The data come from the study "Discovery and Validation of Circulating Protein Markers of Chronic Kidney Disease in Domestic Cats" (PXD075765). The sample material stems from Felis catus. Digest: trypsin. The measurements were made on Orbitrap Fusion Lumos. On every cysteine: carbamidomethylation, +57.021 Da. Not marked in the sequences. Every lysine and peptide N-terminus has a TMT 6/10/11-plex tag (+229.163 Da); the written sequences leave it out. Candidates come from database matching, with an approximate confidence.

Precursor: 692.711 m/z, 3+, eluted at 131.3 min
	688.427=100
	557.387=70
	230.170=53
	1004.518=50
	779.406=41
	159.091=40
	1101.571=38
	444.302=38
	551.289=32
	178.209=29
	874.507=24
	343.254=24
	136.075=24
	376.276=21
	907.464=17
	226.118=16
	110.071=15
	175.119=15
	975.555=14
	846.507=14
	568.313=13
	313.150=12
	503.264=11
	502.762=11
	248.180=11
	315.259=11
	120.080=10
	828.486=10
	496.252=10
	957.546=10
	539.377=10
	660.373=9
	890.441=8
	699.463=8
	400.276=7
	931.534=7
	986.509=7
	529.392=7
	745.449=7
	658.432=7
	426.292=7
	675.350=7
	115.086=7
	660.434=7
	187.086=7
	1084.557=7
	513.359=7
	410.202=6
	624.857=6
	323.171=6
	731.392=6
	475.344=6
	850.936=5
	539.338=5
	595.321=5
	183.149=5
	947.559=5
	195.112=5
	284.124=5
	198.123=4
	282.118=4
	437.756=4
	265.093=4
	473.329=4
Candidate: ITIMWTPPQSPVTGYR 99%
Mods: only the fixed ones
Calculated monoisotopic mass: 2075.1077 Da
Matched intensity: 76%
Backbone bonds with an ion: 12 of 15
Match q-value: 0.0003
Protein's organism: Felis catus
Measured neutral mass: 2075.111 Da
Fragment matches: y1 +R = 175.12; y4 +TGY = 496.25; y5 +V = 595.32; y7 +SP = 779.41; y8 +Q = 907.46; y9 +P = 1004.52; y9(2+) = 502.76; y10 +P = 1101.57; y10(2+) = 551.29; b1 +I = 343.25; b2 +T = 444.30; b3 +I = 557.39; b4 +M = 688.43; b5 +W = 874.51; b6 +T = 975.56; y6-NH3 = 675.35; y8-NH3 = 890.44; y9-H2O = 986.51; b2-H2O = 426.29; b3-H2O = 539.38; b6-H2O = 957.55; a1 = 315.26; a3 = 529.39; a4 = 660.43; a5 = 846.51; a6 = 947.56; internal PP = 195.11; internal PQ-CO = 198.12; internal PQ = 226.12; internal PQS = 313.15; internal PPQ = 323.17; internal PPQS = 410.20; Imm-Y = 136.08; Imm-W = 159.09; intact tag = 230.17; y9(2+) 13C = 503.26